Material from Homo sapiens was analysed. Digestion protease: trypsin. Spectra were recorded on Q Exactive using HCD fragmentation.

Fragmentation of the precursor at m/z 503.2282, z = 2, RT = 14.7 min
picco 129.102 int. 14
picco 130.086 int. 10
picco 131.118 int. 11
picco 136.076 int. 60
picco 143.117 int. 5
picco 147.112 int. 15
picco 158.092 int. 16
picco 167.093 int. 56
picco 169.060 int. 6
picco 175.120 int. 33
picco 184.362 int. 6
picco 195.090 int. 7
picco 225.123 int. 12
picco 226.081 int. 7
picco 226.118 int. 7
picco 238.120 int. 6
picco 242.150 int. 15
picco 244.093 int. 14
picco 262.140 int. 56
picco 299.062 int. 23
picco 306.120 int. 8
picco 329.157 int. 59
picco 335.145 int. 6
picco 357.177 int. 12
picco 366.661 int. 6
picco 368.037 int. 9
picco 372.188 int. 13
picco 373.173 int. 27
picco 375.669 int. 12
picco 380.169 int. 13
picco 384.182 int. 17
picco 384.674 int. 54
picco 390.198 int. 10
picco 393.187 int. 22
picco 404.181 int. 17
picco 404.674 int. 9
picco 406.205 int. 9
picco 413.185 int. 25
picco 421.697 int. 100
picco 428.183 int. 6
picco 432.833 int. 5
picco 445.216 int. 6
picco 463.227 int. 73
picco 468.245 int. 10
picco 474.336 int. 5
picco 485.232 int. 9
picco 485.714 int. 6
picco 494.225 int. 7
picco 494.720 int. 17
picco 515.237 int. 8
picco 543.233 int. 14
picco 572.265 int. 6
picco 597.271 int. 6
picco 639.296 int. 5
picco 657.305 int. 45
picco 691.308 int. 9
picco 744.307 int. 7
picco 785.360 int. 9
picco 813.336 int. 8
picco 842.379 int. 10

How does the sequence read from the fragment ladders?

For the precursor at m/z 503.2282 in charge state 2+, the neutral mass is 1004.442 Da.

We read the y series from the C-terminus, starting from water plus a proton (19.018):
y1 175.120: +156.102 = R
y 406.205: +231.085 = tentatively A + C(+57.02), order unknown
y 463.227: +57.022 = G
y 657.305: +194.078 = H(+57.02)
y 785.360: +128.055 = Q
y 842.379: +57.019 = G
Last y ion to whole peptide (MH+): 163.07 = Y

b series read N-terminus first; origin at a proton (1.007):
b 543.233: +542.226 = a stretch of undetermined residues
b 744.307: +201.074 = tentatively N + S, order unknown
From the last b ion up to MH+ less water: 243.13 = tentatively D + K, or R + S, order unknown

Across the two ladders, b 744.307 to the complement of y 406.205: 144.06 = tentatively G + S, order unknown
Across the two ladders, b 744.307 to the complement of y 175.120: 87.03 = S

That gives YGQH(cam)G[144.06]SR; these steps do not settle the rest.

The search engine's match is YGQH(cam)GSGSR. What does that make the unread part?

Gap 144.06 -> SG (144.053)
Total: 1004.442 Da calculated, 1004.442 Da from the precursor.

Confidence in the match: probable
Peaks accounted for: y1 +R at 175.120, y4 +SGS at 406.205, y5 +G at 463.227, y6 +H(cam) at 657.305, y6²⁺ at 329.157, y7 +Q at 785.360, y7²⁺ at 393.187, y8 +G at 842.379, y8²⁺ at 421.697, b4 at 543.233, b7 +GSG at 744.307, y1-NH3 at 158.092, y4-NH3²⁺ at 195.090, y5-H2O at 445.216, y6-H2O at 639.296, y7-H2O²⁺ at 384.182, y7-NH3²⁺ at 384.674, y8-NH3²⁺ at 413.185, b6-H2O²⁺ at 335.145, b8-H2O at 813.336, a4 at 515.237, prec-H2O²⁺ at 494.225, prec-NH3²⁺ at 494.720, internal-GQH(cam) at 380.169, imm Y at 136.076